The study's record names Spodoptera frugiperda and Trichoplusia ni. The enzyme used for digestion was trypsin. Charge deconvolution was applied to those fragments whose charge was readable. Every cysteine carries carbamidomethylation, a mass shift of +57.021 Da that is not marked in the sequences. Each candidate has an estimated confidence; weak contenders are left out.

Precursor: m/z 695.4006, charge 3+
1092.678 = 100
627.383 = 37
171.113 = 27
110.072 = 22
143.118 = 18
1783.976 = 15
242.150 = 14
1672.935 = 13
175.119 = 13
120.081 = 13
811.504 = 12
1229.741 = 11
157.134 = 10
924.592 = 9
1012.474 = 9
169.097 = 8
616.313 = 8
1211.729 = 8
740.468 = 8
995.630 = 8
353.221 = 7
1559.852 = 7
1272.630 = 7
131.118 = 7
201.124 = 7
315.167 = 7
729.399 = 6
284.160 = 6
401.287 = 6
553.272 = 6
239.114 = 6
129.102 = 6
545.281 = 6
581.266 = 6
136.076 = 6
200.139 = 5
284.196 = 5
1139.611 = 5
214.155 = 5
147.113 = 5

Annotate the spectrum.
175.119 is y_1 +R, 401.287 is y_3 +LL, 627.383 is y_5 +PE, 740.468 is y_6 +I, 811.504 is y_7 +A, 924.592 is y_8 +L, 995.630 is y_9 +A, 1092.678 is y_10 +P, 1229.741 is y_11 +H, 1559.852 is y_14 +NDT, 1672.935 is y_15 +L, 171.113 is b_2 +VA, 284.196 is b_3 +I, 545.281 is b_10²⁺, 1211.729 is y_11-H2O, 1783.976 is y_16-NH3, 143.118 is a_2, 169.097 is internal-PA, 214.155 is internal-IQ-CO, 239.114 is internal-TH, 242.150 is internal-IQ, 353.221 is internal-PALA, 110.072 is imm. H

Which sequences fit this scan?
#1 VAIQLNDTHPALAIPELLR: 0.99

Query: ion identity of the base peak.
Ion y_10 is the peak at m/z 1092.678: the last 10 residues (PALAIPELLR), charge 1+.